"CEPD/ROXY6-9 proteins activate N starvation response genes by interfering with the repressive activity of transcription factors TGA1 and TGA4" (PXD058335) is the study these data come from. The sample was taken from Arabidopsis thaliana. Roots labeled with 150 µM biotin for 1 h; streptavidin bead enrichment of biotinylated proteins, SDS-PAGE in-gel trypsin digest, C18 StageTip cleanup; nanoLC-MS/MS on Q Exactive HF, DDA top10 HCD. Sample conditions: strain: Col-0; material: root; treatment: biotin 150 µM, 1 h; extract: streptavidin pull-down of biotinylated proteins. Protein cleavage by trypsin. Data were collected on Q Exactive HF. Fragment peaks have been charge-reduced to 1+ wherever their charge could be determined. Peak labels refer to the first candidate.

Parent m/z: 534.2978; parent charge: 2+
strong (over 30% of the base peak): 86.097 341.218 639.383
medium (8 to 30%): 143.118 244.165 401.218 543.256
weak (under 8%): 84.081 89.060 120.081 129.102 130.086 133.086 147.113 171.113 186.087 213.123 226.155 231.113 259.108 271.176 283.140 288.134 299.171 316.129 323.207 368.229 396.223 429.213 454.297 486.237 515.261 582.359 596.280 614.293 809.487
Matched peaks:
147.113,y1+ +K
244.165,y2+ +P
341.218,y3+ +P
454.297,y4+ +L
582.359,y6+ +GA
639.383,y7+ +G
809.487,y9+ +GI
259.108,b2+ +[-17.0265]-QF
316.129,b3+ +G
429.213,b4+ +I
486.237,b5+ +G
543.256,b6+ +G
614.293,b7+ +A
129.102,y1-H2O+
130.086,y1-NH3+
226.155,y2-H2O+
323.207,y3-H2O+
596.280,b7-H2O+
231.113,a2+
288.134,a3+
401.218,a4+
515.261,a6+
143.118,int. GI-CO
171.113,int. GI
186.087,int. GGA
299.171,int. IGGA
84.081,imm(K-NH3)
86.097,imm(L/I)
120.081,imm(F)
Best candidate: [-17.0265]-QFGIGGALPPK (very strong)
PTMs: cyclisation to pyroglutamate on the N-terminus
Monoisotopic mass: 1066.5811 Da
Bond coverage: 9 of 10
Precursor neutral mass: 1066.581 Da